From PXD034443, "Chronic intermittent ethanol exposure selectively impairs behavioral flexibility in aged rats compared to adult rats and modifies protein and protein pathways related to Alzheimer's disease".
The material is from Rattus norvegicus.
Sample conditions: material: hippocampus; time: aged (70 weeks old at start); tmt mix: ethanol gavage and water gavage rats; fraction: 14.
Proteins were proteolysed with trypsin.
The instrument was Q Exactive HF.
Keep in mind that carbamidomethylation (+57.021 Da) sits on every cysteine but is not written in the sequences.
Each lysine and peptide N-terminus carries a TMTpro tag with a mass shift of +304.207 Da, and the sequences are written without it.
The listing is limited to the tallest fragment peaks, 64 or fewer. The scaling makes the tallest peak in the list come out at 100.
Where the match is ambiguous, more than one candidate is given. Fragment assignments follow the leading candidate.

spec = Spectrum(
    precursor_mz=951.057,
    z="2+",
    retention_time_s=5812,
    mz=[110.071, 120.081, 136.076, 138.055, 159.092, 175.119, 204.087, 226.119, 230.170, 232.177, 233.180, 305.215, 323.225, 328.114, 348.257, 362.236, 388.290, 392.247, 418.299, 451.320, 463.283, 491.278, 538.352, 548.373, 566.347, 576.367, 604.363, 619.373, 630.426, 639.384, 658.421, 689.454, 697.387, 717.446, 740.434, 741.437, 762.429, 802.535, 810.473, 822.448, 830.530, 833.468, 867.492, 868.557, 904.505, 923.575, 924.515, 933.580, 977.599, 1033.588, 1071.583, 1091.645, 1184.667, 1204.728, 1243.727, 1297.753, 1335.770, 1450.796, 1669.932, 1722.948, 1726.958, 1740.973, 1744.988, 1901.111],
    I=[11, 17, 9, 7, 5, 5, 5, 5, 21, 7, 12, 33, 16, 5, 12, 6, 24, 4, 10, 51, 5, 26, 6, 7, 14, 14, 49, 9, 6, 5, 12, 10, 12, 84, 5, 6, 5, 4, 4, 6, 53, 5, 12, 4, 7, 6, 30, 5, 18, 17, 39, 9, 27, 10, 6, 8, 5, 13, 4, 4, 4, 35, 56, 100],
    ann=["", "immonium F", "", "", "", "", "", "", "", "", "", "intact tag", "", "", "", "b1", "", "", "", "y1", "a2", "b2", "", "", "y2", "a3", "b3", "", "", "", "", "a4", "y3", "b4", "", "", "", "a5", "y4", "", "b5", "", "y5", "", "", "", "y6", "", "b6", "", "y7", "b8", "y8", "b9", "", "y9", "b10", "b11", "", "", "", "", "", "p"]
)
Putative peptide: GELIIFGGLMDK
ID confidence: 99%
Mods: only the fixed ones
Calculated monoisotopic mass: 1900.0989 Da
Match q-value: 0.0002
Observed mass: 1900.099 Da